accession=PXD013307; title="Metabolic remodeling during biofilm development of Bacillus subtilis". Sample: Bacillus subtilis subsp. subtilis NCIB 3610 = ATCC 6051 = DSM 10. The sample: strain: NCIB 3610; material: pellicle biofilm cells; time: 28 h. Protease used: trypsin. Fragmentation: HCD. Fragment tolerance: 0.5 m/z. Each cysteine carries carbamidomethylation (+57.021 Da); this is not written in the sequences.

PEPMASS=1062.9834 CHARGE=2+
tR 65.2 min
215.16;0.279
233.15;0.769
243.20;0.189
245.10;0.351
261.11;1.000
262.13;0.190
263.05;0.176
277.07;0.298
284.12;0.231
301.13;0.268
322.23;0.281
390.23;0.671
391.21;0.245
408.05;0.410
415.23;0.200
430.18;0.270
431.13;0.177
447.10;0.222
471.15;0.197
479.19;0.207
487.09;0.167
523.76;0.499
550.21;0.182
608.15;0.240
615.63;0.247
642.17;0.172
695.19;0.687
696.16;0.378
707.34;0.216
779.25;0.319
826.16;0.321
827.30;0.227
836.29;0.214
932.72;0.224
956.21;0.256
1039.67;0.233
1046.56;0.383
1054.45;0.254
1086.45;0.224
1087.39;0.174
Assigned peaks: [(322.23, "y2"), (471.15, "b4"), (695.19, "y5"), (696.16, "y5 iso1"), (826.16, "y6"), (1039.67, "b9"), (1086.45, "y8"), (1087.39, "y8 iso1")]
Likeliest peptide: GIWNENDPLMEMPFEFR (90%)
Formula: C96H137N23O28S2
Calculated mass: 2123.9445 Da
Share of listed intensity explained: 20%
Backbone bonds with an ion: 5 of 16
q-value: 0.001
Source protein: Endonuclease YhcR (yhcR, P54602)
Protein positions: 513-529
Protein's organism: Bacillus subtilis
Order not fixed by the main ion series: G1-N4, E5-L9, M10-E11, P13-E15, F16-R17